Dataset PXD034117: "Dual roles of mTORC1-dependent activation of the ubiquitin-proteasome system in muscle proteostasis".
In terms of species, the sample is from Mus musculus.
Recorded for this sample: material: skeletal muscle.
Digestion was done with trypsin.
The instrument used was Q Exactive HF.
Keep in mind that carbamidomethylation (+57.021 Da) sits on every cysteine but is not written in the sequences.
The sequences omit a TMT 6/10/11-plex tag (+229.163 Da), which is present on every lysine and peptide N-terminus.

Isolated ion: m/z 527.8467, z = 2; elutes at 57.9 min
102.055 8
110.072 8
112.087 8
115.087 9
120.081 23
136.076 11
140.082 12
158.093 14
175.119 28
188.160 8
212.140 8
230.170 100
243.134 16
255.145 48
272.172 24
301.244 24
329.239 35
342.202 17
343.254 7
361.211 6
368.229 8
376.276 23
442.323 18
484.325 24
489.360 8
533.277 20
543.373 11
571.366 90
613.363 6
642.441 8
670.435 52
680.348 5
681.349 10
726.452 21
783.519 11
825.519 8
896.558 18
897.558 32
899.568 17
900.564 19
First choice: VIEVLPR
P(correct): 99%
Mods: only the fixed ones; Bonds covered: 6 of 6; Species: Mus musculus; Observed mass: 1053.679 Da
Peak identities:
102.055: imm(E)
112.087: imm(R-NH3)
158.093: y1-NH3
175.119: y1
230.170: whole tag
243.134: internal IE
255.145: y2-NH3
272.172: y2
301.244: a1
329.239: b1
342.202: internal IEV
368.229: y3-NH3
442.323: b2
484.325: y4
543.373: a3
571.366: b3
613.363: y5
642.441: a4
670.435: b4
726.452: y6
783.519: b5